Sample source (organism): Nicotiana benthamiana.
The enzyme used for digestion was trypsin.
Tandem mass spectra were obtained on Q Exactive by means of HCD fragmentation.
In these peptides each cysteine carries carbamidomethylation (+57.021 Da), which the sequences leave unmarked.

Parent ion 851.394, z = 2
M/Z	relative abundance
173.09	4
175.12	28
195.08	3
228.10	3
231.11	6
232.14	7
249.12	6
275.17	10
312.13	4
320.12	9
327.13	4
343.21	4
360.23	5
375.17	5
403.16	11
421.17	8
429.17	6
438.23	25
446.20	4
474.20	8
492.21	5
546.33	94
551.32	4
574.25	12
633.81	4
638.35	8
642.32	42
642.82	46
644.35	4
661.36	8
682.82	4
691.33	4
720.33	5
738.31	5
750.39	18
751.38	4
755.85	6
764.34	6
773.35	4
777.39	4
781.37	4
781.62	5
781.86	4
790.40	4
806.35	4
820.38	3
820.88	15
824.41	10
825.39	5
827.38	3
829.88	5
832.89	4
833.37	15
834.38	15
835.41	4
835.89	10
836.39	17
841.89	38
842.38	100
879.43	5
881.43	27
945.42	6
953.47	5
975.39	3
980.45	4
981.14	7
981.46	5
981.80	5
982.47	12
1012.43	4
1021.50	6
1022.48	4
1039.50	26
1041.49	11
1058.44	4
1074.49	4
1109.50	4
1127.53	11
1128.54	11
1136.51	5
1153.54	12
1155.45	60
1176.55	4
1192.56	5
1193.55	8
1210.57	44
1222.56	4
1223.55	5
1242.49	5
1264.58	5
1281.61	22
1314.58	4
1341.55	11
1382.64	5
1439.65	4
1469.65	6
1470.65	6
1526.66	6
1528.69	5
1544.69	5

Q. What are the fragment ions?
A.
| m/z | ion |
|---|---|
| 275.17 | y3 |
| 320.12 | b3 |
| 403.16 | b4-H2O |
| 421.17 | b4 |
| 438.23 | y4 |
| 474.20 | b5-H2O |
| 492.21 | b5 |
| 551.32 | y5 |
| 638.35 | y6 |
| 682.82 | y15-H2O 2+ |
| 824.41 | y8 |
| 842.38 | parent-H2O 2+ |
| 881.43 | y9 |
| 982.47 | y10 |
| 1021.50 | y11-H2O |
| 1022.48 | y11-NH3 |
| 1039.50 | y11 |
| 1136.51 | y12-NH3 |
| 1153.54 | y12 |
| 1192.56 | y13-H2O |
| 1193.55 | y13-NH3 |
| 1210.57 | y13 |
| 1264.58 | y14-NH3 |
| 1281.61 | y14 |
| 1382.64 | y15 |

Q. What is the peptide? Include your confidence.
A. GDFTAGNGTGGESIYGAK
Chance of being right: 99%
Not ruled out: none in contention

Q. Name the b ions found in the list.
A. b3, b4 and b5.

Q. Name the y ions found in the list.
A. y3, y4, y5, y6, y8, y9, y10, y11, y12, y13, y14 and y15.

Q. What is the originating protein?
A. Peptidyl-prolyl cis-trans isomerase (LOC104211817, A0A1U7VBP4, Nicotiana sylvestris), residues 72 to 89; the same sequence is also encoded elsewhere (other genes: 3).

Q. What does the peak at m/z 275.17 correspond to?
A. Peak at m/z 275.17, assigned y3: the last 3 residues (GAK), charge 1+.